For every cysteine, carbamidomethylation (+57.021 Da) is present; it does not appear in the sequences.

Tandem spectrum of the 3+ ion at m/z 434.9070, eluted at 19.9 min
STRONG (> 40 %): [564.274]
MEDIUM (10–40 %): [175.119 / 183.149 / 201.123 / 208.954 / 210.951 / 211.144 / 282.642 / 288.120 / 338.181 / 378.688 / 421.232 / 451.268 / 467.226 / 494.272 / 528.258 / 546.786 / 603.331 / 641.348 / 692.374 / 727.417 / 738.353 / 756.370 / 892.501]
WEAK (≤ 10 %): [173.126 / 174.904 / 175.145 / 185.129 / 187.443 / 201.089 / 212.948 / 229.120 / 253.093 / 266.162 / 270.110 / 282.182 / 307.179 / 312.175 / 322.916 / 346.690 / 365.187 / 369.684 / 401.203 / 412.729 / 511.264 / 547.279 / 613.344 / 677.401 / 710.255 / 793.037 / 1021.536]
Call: PLAESLKPEYR
Probability correct: 0.99
Mods: none; Formula: C59H95N15O18; Theoretical neutral mass: 1301.6980 Da; Precursor error: +0.9 ppm; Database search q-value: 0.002; Observed mass: 1301.699 Da; Termini: one end was not made by the enzyme
Matched peaks: 175.12 -> y1, 338.18 -> y2, 467.23 -> y3, 564.27 -> y4, 282.64 -> y4²⁺, 692.37 -> y5, 346.69 -> y5²⁺, 892.50 -> y7, 1021.54 -> y8, 511.26 -> y8²⁺, 546.79 -> y9²⁺, 603.33 -> y10²⁺, 211.14 -> b2, 282.18 -> b3, 183.15 -> a2, 185.13 -> int. LA, 201.09 -> int. AE, 201.12 -> int. SL, 270.11 -> int. AES-H2O, 288.12 -> int. AES, 401.20 -> int. LAES

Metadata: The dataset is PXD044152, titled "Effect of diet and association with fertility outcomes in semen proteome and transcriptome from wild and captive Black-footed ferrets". Source species: Mustela nigripes. The sample: material: semen (pooled by diet group); method: C18 nanoLC 60 min, Orbitrap Exploris 480, data-dependent acquisition. The digest was prepared with trypsin.